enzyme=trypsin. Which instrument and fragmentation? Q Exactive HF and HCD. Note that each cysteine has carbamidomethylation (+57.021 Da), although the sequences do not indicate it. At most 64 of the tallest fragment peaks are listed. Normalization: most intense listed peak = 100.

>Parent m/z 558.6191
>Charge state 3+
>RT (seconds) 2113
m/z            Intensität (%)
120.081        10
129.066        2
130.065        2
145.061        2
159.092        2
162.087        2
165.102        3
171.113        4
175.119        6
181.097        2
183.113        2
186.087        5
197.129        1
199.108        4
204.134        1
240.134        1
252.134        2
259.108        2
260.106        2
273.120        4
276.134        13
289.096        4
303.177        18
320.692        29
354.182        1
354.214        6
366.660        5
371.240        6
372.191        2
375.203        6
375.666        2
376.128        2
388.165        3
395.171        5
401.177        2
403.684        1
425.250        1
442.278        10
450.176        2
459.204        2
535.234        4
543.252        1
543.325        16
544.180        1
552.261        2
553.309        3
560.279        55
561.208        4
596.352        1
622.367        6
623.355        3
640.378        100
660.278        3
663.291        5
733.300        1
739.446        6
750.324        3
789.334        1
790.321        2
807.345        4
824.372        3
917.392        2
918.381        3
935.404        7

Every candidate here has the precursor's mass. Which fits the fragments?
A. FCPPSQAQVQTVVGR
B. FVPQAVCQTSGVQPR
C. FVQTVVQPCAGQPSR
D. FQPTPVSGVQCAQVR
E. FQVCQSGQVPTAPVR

The peptide is FQVCQSGQVPTAPVR (E). Per candidate, the matched b and y ions number 1 for A, 1 for B, 2 for C, 2 for D and 14 for E.

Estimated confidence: confident, 99%
Fragment ions: y(6) 640.378 | y(6) 2+ 320.692 | y(5) 543.325 | b(2) 276.134 | y(4) 442.278 | Imm-F 120.081 | b(8) 935.404 | y(6)-H2O 622.367 | y(3) 371.240 | b(3) 375.203 | y(1) 175.119 | y(7) 739.446 | y(3)-NH3 354.214 | int GQ 186.087 | b(5) 663.291 | int QSG 273.120 | int CQ 289.096 | b(4) 535.234 | int PT-CO 171.113 | int PT 199.108 | b(7) 807.345 | y(6)-NH3 623.355 | int QVC 388.165 | b(6) 750.324 | b(8)-NH3 918.381 | int SG 145.061 | int QSGQ 401.177 | int VC 260.106 | int PT-H2O 181.097 | b(2)-NH3 259.108 | int SGQV 372.191 | int CQS 376.128 | b(8)-H2O 917.392 | b(7)-NH3 790.321 | b(7)-H2O 789.334 | y(4)-NH3 425.250 | b(6)-NH3 733.300 | int VP 197.129